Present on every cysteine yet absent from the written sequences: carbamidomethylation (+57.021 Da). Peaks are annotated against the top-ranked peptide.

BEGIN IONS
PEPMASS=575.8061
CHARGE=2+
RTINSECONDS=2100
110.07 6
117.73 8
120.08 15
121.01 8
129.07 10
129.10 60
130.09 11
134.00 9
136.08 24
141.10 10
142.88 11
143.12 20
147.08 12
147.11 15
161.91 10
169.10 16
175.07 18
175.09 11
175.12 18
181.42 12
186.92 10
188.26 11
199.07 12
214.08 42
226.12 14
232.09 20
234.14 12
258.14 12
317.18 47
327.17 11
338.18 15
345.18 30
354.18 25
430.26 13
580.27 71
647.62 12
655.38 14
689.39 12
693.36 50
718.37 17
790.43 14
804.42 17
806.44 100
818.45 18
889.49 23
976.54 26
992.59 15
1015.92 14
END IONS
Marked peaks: 175.12 y1 +R, 338.18 y2 +Y, 580.27 y4 +P[+15.9949]E, 693.36 y5 +L, 806.44 y6 +I, 976.54 y8 +GI, 175.07 b2 +SS, 232.09 b3 +G, 345.18 b4 +I, 214.08 b3-H2O, 327.17 b4-H2O, 147.08 a2, 317.18 a4, 258.14 internal SGI, 136.08 Y immonium
Likeliest peptide: SSGIILP[+15.9949]EYR (medium)

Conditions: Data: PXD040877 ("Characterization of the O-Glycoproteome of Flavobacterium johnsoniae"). Sample from Flavobacterium johnsoniae UW101. Conditions of this sample: strain: UW101; extract: SDS-PAGE gel bands, trypsin digest. For digestion, trypsin was used. Spectra were acquired on Orbitrap Fusion Lumos.